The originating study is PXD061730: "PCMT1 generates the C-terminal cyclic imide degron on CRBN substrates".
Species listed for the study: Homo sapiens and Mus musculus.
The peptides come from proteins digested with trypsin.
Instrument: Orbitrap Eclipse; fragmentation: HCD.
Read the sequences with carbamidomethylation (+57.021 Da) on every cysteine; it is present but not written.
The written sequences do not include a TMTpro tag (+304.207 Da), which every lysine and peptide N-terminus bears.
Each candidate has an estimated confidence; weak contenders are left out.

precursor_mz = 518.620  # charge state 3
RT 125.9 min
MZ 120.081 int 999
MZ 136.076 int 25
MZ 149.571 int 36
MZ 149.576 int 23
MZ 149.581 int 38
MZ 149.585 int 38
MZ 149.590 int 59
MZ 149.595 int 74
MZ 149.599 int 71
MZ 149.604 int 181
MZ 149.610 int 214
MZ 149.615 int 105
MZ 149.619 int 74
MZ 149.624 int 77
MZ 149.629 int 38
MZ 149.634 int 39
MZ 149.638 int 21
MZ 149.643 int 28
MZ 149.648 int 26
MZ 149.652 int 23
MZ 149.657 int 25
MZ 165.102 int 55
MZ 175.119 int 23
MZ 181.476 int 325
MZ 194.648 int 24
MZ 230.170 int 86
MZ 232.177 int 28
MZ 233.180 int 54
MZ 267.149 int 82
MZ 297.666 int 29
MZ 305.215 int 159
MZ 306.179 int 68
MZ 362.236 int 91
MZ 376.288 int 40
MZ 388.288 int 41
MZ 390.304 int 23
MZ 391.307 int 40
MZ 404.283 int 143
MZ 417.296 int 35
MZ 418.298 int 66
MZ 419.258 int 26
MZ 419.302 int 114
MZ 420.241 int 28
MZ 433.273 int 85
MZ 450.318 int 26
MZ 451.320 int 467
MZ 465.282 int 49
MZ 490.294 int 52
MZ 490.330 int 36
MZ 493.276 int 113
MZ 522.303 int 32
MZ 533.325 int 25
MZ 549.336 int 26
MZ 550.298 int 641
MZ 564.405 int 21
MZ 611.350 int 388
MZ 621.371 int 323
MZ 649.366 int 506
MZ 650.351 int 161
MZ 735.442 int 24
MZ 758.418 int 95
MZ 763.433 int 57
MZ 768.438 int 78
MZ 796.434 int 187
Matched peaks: 120.081 [imm. F], 297.666 [y2-NH3²⁺], 305.215 [whole tag], 306.179 [y2²⁺], 362.236 [b1], 451.320 [y1], 465.282 [a2], 493.276 [b2], 522.303 [a3], 550.298 [b3], 611.350 [y2], 621.371 [a4], 649.366 [b4], 758.418 [y3], 768.438 [a5], 796.434 [b5]
Matches:
* GMGVFFCK, 0.99
Calculated monoisotopic mass: 1552.8391 Da; Matched intensity: 59%; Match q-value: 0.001; Protein's organism: Mus musculus